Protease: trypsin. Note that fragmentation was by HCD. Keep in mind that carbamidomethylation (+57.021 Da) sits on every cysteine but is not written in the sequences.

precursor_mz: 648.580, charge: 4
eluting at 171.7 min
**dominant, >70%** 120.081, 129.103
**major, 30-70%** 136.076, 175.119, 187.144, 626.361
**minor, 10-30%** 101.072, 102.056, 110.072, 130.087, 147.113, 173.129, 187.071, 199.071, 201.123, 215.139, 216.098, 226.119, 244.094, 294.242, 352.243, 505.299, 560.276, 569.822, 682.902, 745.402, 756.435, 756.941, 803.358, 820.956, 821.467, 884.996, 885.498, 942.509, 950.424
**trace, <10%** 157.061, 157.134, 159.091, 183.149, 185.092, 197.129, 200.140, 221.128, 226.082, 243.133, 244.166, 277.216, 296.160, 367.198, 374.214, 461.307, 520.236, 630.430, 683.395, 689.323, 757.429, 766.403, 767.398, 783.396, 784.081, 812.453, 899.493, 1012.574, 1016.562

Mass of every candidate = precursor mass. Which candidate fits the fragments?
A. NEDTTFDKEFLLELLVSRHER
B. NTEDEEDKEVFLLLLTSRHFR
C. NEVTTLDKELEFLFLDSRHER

NEDTTFDKEFLLELLVSRHER, option A.

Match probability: 90%
Peak assignments: imm E (102.056), imm H (110.072), imm F (120.081), y1 (175.119), a2 (216.098), b2-H2O (226.082), b2 (244.094), y8²⁺ (505.299), int. FDKE (520.236), y9²⁺ (569.822), y10²⁺ (626.361), y11²⁺ (682.902), y12²⁺ (756.435), y12²⁺ 13C (756.941), y6-NH3 (766.403), y13-NH3²⁺ (812.453), y13²⁺ (820.956), y14²⁺ (884.996), y14²⁺ 13C (885.498), y15²⁺ (942.509)